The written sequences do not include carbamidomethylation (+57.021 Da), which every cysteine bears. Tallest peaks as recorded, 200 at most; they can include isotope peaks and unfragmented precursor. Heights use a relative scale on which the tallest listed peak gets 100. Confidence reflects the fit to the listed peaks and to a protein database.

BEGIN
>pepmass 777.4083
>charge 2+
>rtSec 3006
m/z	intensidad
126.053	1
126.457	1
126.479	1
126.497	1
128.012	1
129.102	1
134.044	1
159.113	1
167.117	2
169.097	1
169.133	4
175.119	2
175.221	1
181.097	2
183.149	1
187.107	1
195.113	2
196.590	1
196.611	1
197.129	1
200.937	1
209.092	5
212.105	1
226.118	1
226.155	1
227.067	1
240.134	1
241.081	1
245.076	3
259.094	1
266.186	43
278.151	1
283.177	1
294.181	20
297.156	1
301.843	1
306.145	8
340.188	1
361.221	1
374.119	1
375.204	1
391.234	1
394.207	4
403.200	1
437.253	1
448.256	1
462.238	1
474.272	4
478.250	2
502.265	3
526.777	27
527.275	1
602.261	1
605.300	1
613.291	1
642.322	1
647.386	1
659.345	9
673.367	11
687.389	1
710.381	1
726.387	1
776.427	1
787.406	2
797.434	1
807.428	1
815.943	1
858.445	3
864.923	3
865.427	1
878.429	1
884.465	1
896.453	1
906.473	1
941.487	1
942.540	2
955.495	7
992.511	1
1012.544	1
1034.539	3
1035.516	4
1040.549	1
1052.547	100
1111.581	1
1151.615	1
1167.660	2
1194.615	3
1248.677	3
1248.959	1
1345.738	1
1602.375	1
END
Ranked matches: {"(pyro)-QPPPVPPAQPNSSVR": "99%"}
Modified residues: cyclisation to pyroglutamate on the N-terminus
Explained intensity: 76%
Bonds covered: 12 of 14
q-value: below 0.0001
Precursor neutral mass: 1552.802 Da
Ion assignments:
159.113  int(SV-CO)
167.117  int(PP-CO)
169.097  int(PA)
169.133  int(PV-CO)
175.119  y1
181.097  a2
187.107  int(SV)
195.113  int(PP)
197.129  int(PV)
209.092  b2
212.105  int(PN)
226.118  int(QP)
278.151  a3
294.181  int(PPV)
297.156  int(PAQ)
306.145  b3
361.221  y3
375.204  a4
391.234  int(PPPV)
394.207  y7²⁺
403.200  b4
448.256  y4
474.272  a5
478.250  y9²⁺
502.265  b5
526.777  y10²⁺
527.275  y10²⁺ M+1
605.300  int(PPAQPN)
642.322  y6-NH3
659.345  y6
673.367  y13²⁺
787.406  y7
858.445  y8
955.495  y9
992.511  b10
1034.539  y10-H2O
1035.516  y10-NH3
1052.547  y10
1151.615  y11
1248.677  y12
1345.738  y13

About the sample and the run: The analysed material came from Sordaria macrospora. Sample details: strain: R19027 (wild type); genotype: wild type; genome: PRJNA391581; material: mycelium; time: 7 days; medium: BMM liquid medium; method: trypsin digestion, pH 8. Proteolytic enzyme: trypsin.